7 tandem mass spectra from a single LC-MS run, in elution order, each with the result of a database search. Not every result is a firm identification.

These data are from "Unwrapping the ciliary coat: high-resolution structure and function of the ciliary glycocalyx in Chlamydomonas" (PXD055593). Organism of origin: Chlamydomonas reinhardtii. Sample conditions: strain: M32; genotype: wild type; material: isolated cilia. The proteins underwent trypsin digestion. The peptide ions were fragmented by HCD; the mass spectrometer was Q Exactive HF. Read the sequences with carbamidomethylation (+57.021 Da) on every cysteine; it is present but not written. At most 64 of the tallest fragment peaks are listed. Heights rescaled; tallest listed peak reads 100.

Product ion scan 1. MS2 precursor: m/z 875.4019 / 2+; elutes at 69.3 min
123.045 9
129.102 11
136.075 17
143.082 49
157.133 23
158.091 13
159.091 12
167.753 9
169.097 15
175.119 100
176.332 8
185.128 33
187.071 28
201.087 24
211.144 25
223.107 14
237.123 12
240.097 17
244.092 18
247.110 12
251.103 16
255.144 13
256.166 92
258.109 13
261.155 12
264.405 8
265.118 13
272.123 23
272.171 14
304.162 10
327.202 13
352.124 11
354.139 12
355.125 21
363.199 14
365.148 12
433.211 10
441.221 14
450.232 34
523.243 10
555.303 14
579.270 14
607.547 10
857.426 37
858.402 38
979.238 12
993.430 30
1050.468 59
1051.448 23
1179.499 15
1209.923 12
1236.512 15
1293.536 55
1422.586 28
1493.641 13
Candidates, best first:
1. AALAEGGEGGGNWESSTR at M+1	firm
Formula: C71H109N23O29
Identified fragments:
b2	143.082
internal-AL-CO	157.133
y1-NH3	158.091
immonium W	159.091
y1	175.119
internal-AL	185.128
internal-EG	187.071
internal-AE	201.087
internal-AEG-H2O	240.097
internal-EGG	244.092
b3	256.166
internal-AEG	258.109
b4	327.202
y3	363.199
y4-NH3	433.211
y4	450.232
y5	579.270
y9	993.430
y10	1050.468
y11	1179.499
y12	1236.512
y13	1293.536
y14	1422.586
y15	1493.641

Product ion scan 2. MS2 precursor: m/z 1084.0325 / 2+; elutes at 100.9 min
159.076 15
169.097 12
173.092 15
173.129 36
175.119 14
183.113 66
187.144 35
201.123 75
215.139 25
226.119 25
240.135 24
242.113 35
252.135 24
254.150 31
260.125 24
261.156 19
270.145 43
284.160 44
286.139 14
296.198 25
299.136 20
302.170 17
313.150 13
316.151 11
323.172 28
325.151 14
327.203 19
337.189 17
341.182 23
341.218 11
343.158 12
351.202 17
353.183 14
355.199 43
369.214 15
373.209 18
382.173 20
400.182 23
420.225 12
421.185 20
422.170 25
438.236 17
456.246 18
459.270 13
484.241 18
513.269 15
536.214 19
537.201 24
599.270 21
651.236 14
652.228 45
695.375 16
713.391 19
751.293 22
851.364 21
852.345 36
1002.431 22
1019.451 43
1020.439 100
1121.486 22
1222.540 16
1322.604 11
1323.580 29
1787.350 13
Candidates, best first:
1. VTLSATGTITTTPATVDDCN[Deamidated]K	fair
Identified fragments:
a2	173.129
b2-H2O	183.113
b2	201.123
internal-SAT-H2O	242.113
internal-TPA-H2O	252.135
internal-SAT	260.125
internal-TPA	270.145
internal-TLS-H2O	284.160
b3-H2O	296.198
internal-TLS	302.170
internal-TVD	316.151
internal-PATV	369.214
internal-TLSA	373.209
y3	422.170
internal-PATVD	484.241
y4	537.201
internal-PATVDD	599.270
y5	652.228
b8-H2O	713.391
y6	751.293
y7	852.345
y9-H2O	1002.431
y9	1020.439
y10	1121.486
y11	1222.540
y12	1323.580

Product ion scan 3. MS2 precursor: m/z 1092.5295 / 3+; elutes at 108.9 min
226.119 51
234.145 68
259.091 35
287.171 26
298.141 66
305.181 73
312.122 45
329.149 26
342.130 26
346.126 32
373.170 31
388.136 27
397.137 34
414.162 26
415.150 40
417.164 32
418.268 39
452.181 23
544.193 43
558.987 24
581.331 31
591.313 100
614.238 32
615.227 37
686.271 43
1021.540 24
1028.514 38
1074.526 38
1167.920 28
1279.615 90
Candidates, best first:
1. QSSEEAAVATAEDGSGVAVVHPDEGTQAYLASK at M+1	tentative
Identified fragments:
y2	234.145
internal-EE	259.091
y3-H2O	287.171
y3	305.181
internal-PDE	342.130
internal-SEE	346.126
internal-ATAE	373.170
b4-H2O	414.162
b4-NH3	415.150
internal-SEEA	417.164
y4	418.268
b5-NH3	544.193
y5	581.331
b6-H2O	614.238
b6-NH3	615.227
b7-NH3	686.271
y12	1279.615

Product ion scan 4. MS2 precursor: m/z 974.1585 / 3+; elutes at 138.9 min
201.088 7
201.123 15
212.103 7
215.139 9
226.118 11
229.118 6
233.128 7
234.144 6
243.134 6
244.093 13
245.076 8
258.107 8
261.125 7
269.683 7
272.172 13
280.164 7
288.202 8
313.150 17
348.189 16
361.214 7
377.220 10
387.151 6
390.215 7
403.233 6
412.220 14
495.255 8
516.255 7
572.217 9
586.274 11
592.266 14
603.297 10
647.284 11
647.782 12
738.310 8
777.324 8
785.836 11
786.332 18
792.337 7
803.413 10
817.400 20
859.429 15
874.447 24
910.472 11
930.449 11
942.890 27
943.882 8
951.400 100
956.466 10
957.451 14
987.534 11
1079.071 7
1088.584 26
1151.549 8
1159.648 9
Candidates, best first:
1. LM[Oxidation]AYHGQLTDSIEDQLTLASIHYQR at M+1	good
Formula: C127H199N35O42S
Identified fragments:
a2	233.128
b2	261.125
b9(2+)	516.255
y4-NH3	586.274
y4	603.297
y6	803.413
y7	874.447
b8	930.449
y8	987.534
y9	1088.584

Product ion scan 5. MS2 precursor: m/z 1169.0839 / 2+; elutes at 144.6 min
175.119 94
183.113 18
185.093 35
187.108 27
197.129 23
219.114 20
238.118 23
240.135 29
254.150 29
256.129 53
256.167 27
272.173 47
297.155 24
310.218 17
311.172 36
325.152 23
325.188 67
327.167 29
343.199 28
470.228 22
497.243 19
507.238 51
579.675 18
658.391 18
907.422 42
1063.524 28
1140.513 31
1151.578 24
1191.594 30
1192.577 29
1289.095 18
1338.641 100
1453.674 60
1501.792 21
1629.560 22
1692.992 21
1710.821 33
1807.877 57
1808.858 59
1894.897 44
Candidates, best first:
1. AALSVSPSAVDFGAGVTLGECATR at M+1	firm
Formula: C99H162N28O35S
Identified fragments:
y1	175.119
internal-SP	185.093
internal-SV	187.108
internal-PSA-H2O	238.118
internal-PSA	256.129
b3	256.167
b4-H2O	325.188
b4	343.199
internal-PSAVD	470.228
y4	507.238
y8	907.422
y10	1063.524
y12	1191.594
y13	1338.641
y14	1453.674
y17	1710.821
y18	1807.877
y19	1894.897

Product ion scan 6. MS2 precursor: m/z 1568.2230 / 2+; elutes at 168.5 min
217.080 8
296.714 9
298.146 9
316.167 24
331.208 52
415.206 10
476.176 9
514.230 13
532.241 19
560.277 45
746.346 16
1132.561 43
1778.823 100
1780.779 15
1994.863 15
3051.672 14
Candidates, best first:
1. GAPAFSEFAYVTDPAEAYDSSVLADNDVGR at M+1	tentative
Identified fragments:
internal-SE	217.080
internal-PAF	316.167
y3	331.208
internal-PAFSE	532.241
y5	560.277
y7	746.346
y11	1132.561
y17	1778.823
y19	1994.863

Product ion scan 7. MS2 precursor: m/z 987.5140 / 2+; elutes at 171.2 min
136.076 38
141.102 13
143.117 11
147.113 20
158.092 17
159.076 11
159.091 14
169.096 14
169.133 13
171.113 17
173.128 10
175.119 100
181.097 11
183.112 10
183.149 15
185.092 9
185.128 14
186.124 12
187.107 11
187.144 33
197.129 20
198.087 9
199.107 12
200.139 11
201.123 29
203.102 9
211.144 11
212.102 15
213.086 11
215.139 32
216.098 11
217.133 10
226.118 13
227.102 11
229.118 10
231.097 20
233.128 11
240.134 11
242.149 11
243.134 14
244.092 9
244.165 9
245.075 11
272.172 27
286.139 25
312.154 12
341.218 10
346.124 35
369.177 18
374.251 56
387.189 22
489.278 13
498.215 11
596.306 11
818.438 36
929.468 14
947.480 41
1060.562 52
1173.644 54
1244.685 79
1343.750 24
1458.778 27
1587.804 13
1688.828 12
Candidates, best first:
1. GDITEDVALIESLEDAKR	firm
Formula: C83H140N22O33
Precursor error: +9.2 ppm
Identified fragments:
internal-VA-CO	143.117
y1-NH3	158.092
internal-VA	171.113
internal-SL-CO	173.128
y1	175.119
internal-SL-H2O	183.112
internal-AL	185.128
internal-IT-CO	187.144
internal-IT-H2O	197.129
internal-AK	200.139
internal-SL	201.123
internal-TE-CO	203.102
internal-TE-H2O	213.086
internal-IT	215.139
internal-DI	229.118
internal-TE	231.097
internal-IE	243.134
internal-ED	245.075
b3	286.139
internal-TED	346.124
b4-H2O	369.177
y3	374.251
b4	387.189
y4	489.278
b5-H2O	498.215
y7	818.438
y8-H2O	929.468
y8	947.480
y9	1060.562
y10	1173.644
y11	1244.685
y12	1343.750
y13	1458.778